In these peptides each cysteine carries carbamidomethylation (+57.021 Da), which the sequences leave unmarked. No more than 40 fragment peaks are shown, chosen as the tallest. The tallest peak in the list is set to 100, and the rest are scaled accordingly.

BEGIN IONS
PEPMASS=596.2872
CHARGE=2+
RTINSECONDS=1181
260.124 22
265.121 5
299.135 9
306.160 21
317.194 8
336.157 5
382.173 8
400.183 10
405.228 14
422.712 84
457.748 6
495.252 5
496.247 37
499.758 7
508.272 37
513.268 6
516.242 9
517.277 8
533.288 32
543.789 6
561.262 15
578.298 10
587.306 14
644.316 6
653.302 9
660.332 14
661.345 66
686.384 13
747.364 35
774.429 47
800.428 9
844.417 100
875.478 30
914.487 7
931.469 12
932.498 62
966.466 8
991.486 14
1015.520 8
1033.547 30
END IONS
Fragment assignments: y3 at 317.194, y8++ at 422.712, y9++ at 496.247, y5 at 561.262, y6 at 660.332, y7 at 747.364, y8 at 844.417, y9 at 991.486
Rank 1: AEFPSVEDAAR
Conf.: very high
Theoretical neutral mass: 1190.5568 Da; Explained intensity: 36%; Source protein: Phosphoribosylformylglycinamidine synthase (purL, Q1D9V4); Position in protein: 1205-1215; Species: Myxococcus xanthus; Observed mass: 1190.560 Da
Probable co-eluting peptide: SATGTLQQVMR, charge 2, m/z 596.31; its peaks: b3 at 260.124, y2 at 306.160, y3 at 405.228, y4 at 533.288, y5 at 661.345, y6 at 774.429, y7 at 875.478, y8 at 932.498, y9 at 1033.547

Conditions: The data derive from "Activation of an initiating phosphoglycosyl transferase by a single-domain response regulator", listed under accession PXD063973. Sample species: Myxococcus xanthus DK 1622. Experimental condition: strain: DK1622 background; material: cells. Cleavage enzyme: trypsin. These are HCD spectra acquired on Orbitrap Exploris 480.